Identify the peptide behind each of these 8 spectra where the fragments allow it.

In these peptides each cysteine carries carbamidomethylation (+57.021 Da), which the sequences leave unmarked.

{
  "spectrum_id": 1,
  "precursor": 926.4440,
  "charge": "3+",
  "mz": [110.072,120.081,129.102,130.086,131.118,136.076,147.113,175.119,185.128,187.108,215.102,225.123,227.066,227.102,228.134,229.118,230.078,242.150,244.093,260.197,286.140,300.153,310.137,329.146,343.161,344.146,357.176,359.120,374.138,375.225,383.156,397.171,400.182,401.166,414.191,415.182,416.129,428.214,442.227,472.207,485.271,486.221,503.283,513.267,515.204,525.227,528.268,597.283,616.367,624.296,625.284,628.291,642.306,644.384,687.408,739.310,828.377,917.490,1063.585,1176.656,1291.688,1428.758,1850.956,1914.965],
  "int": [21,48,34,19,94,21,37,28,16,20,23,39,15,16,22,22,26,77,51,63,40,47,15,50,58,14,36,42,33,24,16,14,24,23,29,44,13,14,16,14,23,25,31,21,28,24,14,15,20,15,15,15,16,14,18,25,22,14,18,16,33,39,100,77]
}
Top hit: LQDDQFDPEM(+15.99)IHDIFTQAIQDLK at M+1, 98%
Ions assigned: 110.07 [immonium H] | 120.08 [immonium F] | 129.10 [y1-H2O] | 130.09 [y1-NH3] | 147.11 [y1] | 225.12 [b2-NH3] | 242.15 [b2] | 260.20 [y2] | 357.18 [b3] | 359.12 [int(QDD)] | 374.14 [int(PEM(+15.99))] | 375.23 [y3] | 428.21 [int(AIQD)] | 472.21 [b4] | 485.27 [y4-H2O] | 503.28 [y4] | 616.37 [y5] | 687.41 [y6] | 739.31 [int(PEM(+15.99)IHD)] | 1063.59 [y9] | 1176.66 [y10] | 1291.69 [y11] | 1428.76 [y12] | 1850.96 [y16-CH4SO] | 1914.97 [y16]

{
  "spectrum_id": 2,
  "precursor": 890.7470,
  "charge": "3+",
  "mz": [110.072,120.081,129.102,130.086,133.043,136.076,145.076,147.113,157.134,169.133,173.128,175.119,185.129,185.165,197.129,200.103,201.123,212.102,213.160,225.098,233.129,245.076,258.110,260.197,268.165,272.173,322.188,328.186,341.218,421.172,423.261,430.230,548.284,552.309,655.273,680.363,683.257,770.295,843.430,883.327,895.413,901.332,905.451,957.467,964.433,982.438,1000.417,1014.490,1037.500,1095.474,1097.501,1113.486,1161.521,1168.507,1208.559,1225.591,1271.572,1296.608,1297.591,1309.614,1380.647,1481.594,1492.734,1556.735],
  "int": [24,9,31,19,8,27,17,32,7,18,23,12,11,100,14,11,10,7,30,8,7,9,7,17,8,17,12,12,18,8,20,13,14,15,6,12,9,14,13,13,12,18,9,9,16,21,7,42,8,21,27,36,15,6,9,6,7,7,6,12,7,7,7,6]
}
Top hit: LVDEDSVHSMPVAQM(+15.99)GNYQEYLK at M+1, 99%
Ions assigned: 110.07 [immonium H] | 129.10 [y1-H2O] | 130.09 [y1-NH3] | 136.08 [immonium Y] | 147.11 [y1] | 169.13 [int(PV-CO)] | 185.17 [a2] | 197.13 [int(PV)] | 200.10 [int(AQ)] | 213.16 [b2] | 225.10 [int(HS)] | 245.08 [int(DE)] | 258.11 [int(QE)] | 260.20 [y2] | 268.17 [int(PVA)] | 328.19 [b3] | 421.17 [int(YQE)] | 423.26 [y3] | 552.31 [y4] | 680.36 [y5] | 843.43 [y6] | 895.41 [b8] | 957.47 [y7] | 964.43 [b9-H2O] | 982.44 [b9] | 1014.49 [y8] | 1095.47 [b10-H2O] | 1113.49 [b10] | 1161.52 [y9] | 1225.59 [y10-CH4SO] | 1271.57 [y10-H2O] | 1309.61 [b12] | 1380.65 [b13] | 1492.73 [y13-CH4SO] | 1556.74 [y13]

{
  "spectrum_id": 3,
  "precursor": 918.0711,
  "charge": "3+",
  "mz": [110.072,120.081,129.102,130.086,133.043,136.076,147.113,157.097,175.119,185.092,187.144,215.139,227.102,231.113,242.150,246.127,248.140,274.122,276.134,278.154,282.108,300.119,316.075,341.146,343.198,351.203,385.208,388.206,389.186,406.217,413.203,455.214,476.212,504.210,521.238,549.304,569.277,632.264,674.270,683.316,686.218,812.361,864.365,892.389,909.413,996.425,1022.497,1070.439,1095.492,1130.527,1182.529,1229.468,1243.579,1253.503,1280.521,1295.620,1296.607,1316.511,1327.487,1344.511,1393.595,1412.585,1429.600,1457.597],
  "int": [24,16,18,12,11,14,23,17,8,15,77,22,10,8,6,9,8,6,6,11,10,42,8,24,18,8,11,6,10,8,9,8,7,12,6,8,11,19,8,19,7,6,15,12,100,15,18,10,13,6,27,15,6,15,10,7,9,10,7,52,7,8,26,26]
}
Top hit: PSDLM(+15.99)NMQHCNLLCLPENYQMK, 75%; else PSDLMNM(+15.99)QHCNLLCLPENYQMK, 20%
The site of the modification is ambiguous.
Ions assigned (best match): 110.07 [immonium H] | 129.10 [y1-H2O] | 130.09 [y1-NH3] | 133.04 [immonium C(cam)] | 136.08 [immonium Y] | 147.11 [y1] | 157.10 [a2] | 185.09 [b2] | 227.10 [int(PE)] | 246.13 [int(LC-CO)] | 274.12 [int(LC)] | 278.15 [y2] | 282.11 [b3-H2O] | 300.12 [b3] | 341.15 [int(PEN)] | 385.21 [a4] | 389.19 [y3-NH3] | 413.20 [b4] | 455.21 [y7(2+)] | 504.21 [int(PENY)] | 569.28 [y4] | 632.26 [int(PENYQ)] | 683.32 [y5] | 812.36 [y6] | 892.39 [y7-NH3] | 909.41 [y7] | 1022.50 [y8] | 1070.44 [b9] | 1182.53 [y9] | 1280.52 [b11-CH4SO] | 1295.62 [y10] | 1316.51 [a11] | 1327.49 [b11-NH3] | 1344.51 [b11] | 1393.60 [b12-CH4SO] | 1429.60 [a12] | 1457.60 [b12]

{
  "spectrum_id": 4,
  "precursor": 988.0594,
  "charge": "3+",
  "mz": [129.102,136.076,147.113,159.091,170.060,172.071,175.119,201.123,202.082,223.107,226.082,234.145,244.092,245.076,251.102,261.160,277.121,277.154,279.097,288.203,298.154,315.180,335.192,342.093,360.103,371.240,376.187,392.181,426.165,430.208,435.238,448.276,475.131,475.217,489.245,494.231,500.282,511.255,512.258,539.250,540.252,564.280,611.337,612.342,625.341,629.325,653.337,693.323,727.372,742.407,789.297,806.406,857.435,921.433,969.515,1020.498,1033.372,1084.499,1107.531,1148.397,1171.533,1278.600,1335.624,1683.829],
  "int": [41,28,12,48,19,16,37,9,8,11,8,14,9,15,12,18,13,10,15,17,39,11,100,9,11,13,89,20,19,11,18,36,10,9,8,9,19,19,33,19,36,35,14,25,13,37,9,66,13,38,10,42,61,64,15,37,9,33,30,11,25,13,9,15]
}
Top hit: WKDEDDEDDNENGGGNSYDIEEM(+15.99)LR at M+1, 95%
Ions assigned: 136.08 [immonium Y] | 159.09 [immonium W] | 172.07 [int(GGG)] | 175.12 [y1] | 288.20 [y2] | 298.15 [b2-NH3] | 315.18 [b2] | 342.09 [int(DED-H2O)] | 360.10 [int(DED)] | 371.24 [y3-CH4SO] | 392.18 [int(YDI)] | 430.21 [b3] | 435.24 [y3] | 475.13 [int(DEDD)] | 500.28 [y4-CH4SO] | 564.28 [y4] | 629.33 [y5-CH4SO] | 693.32 [y5] | 742.41 [y6-CH4SO] | 789.30 [b6] | 806.41 [y6] | 857.44 [y7-CH4SO] | 921.43 [y7] | 1020.50 [y8-CH4SO] | 1033.37 [b8] | 1084.50 [y8] | 1107.53 [y9-CH4SO] | 1148.40 [b9] | 1171.53 [y9] | 1278.60 [y11-CH4SO] | 1335.62 [y12-CH4SO]

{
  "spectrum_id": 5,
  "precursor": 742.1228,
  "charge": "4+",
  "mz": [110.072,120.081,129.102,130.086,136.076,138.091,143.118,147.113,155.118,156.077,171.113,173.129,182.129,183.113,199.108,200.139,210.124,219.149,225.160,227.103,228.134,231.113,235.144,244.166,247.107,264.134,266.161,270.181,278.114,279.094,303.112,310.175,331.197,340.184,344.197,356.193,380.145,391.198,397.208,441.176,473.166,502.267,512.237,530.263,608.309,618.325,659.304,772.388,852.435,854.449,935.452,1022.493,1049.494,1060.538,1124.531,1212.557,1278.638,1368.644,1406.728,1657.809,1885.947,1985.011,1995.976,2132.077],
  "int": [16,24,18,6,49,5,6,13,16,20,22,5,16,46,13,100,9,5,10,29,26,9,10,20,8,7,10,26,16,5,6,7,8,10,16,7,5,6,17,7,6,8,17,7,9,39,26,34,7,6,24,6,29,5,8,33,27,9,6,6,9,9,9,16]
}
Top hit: NLQYDTVFVNLDHKPEW(+31.99)LLNYSPK, 80%
Ions assigned: 110.07 [immonium H] | 120.08 [immonium F] | 129.10 [y1-H2O] | 130.09 [y1-NH3] | 136.08 [immonium Y] | 147.11 [y1] | 200.14 [a2] | 210.12 [b2-H2O] | 228.13 [b2] | 244.17 [y2] | 331.20 [y3] | 356.19 [b3] | 380.15 [int(YDT)] | 391.20 [int(LNY)] | 608.31 [y5] | 1278.64 [y10] | 1406.73 [y11] | 1885.95 [y15] | 1985.01 [y16] | 2132.08 [y17]

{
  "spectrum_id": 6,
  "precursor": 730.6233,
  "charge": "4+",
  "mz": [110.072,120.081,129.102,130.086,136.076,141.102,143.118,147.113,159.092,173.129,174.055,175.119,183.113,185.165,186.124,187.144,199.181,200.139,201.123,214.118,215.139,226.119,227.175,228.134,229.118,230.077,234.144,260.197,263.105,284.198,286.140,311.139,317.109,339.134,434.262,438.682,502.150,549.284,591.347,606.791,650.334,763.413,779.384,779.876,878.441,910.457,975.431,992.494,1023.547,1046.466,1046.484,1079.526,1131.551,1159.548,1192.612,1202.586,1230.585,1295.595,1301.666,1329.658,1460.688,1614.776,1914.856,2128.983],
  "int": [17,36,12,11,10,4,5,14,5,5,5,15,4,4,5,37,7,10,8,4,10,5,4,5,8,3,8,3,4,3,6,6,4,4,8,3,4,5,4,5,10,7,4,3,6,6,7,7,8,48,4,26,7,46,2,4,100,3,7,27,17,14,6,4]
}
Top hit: DQEHAGHTVALAVLN(+0.98)GLLSNDLTDSLSK, 90%
Ions assigned: 110.07 [immonium H] | 129.10 [y1-H2O] | 130.09 [y1-NH3] | 147.11 [y1] | 173.13 [int(TV-CO)] | 183.11 [int(TV-H2O)] | 187.14 [int(LT-CO)] | 199.18 [int(LL-CO)] | 201.12 [int(TV)] | 215.14 [int(LT)] | 227.18 [int(LL)] | 229.12 [int(LN(+0.98))] | 230.08 [int(ND)] | 234.14 [y2] | 284.20 [int(VAL)] | 286.14 [int(LN(+0.98)G)] | 317.11 [int(SND)] | 434.26 [y4] | 438.68 [b8(2+)] | 549.28 [y5] | 606.79 [b12-H2O(2+)] | 650.33 [y6] | 763.41 [y7] | 779.38 [b15(2+)] | 878.44 [y8] | 975.43 [b9] | 992.49 [y9] | 1046.47 [b10] | 1079.53 [y10] | 1131.55 [a11] | 1159.55 [b11] | 1192.61 [y11] | 1202.59 [a12] | 1230.59 [b12] | 1301.67 [a13] | 1329.66 [b13] | 1460.69 [y14-NH3] | 1614.78 [b16]

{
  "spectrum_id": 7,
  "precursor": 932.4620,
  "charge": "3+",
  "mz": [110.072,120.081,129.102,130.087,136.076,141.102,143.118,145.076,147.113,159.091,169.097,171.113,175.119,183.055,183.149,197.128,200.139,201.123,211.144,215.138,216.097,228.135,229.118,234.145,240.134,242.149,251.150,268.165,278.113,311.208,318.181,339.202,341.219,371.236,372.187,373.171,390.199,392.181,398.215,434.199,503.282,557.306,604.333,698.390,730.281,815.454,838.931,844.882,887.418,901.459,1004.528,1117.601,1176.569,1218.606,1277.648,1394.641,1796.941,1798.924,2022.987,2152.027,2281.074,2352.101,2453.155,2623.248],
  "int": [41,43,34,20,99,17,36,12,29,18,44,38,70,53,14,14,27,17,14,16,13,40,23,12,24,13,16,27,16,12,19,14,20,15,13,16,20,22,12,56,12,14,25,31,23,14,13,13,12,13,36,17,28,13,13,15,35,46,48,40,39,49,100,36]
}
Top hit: AVGLTAEEGVTGGLRPFTAEEEEQFR at M+2, 75%
Ions assigned: 120.08 [immonium F] | 143.12 [a2] | 171.11 [b2] | 175.12 [y1] | 200.14 [a3] | 216.10 [int(TGG)] | 228.14 [b3] | 341.22 [b4] | 1176.57 [y21(2+)] | 2022.99 [y18] | 2152.03 [y19] | 2281.07 [y20] | 2352.10 [y21] | 2453.16 [y22] | 2623.25 [y24]

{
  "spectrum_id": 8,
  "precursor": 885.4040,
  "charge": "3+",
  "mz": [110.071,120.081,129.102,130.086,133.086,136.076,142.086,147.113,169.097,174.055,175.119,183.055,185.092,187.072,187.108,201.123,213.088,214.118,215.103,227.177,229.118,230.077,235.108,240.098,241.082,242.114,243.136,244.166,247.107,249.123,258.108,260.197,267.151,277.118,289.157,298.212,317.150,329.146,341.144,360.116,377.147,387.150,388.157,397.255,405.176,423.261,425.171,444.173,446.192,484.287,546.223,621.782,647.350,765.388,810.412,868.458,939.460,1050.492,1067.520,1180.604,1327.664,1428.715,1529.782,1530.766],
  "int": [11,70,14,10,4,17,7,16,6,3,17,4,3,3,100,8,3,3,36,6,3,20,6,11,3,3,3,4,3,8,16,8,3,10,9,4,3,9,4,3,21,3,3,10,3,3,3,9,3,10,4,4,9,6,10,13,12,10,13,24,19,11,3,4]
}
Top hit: DVNDFFEQ(+0.98)ETTFLQEYYSHLK, 70%; else DVNDFFEQETTFLQEYYSHLK at M+1, 20%
Either deamidation, or the instrument picked a heavier isotope.
Ions assigned (best match): 110.07 [immonium H] | 120.08 [immonium F] | 129.10 [y1-H2O] | 130.09 [y1-NH3] | 136.08 [immonium Y] | 147.11 [y1] | 187.11 [a2] | 214.12 [int(VN)] | 215.10 [b2] | 230.08 [int(ND)] | 240.10 [int(QE-H2O)] | 249.12 [int(TF)] | 258.11 [int(QE)] | 260.20 [y2] | 277.12 [int(FE)] | 329.15 [b3] | 377.15 [int(NDF)] | 397.26 [y3] | 444.17 [b4] | 484.29 [y4] | 647.35 [y5] | 765.39 [y12(2+)] | 810.41 [y6] | 939.46 [y7] | 1050.49 [y8-NH3] | 1067.52 [y8] | 1180.60 [y9] | 1327.66 [y10] | 1428.72 [y11]

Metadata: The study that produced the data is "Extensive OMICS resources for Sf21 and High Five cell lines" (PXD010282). Organisms in this study: Spodoptera frugiperda and Trichoplusia ni. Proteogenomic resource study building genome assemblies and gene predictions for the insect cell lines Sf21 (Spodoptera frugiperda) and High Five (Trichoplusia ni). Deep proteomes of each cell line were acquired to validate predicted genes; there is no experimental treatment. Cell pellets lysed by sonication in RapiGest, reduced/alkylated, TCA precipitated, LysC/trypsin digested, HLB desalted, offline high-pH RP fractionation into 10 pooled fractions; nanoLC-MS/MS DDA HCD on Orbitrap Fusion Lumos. The enzyme used for digestion was trypsin. Note that fragments of known charge are reported as if singly charged.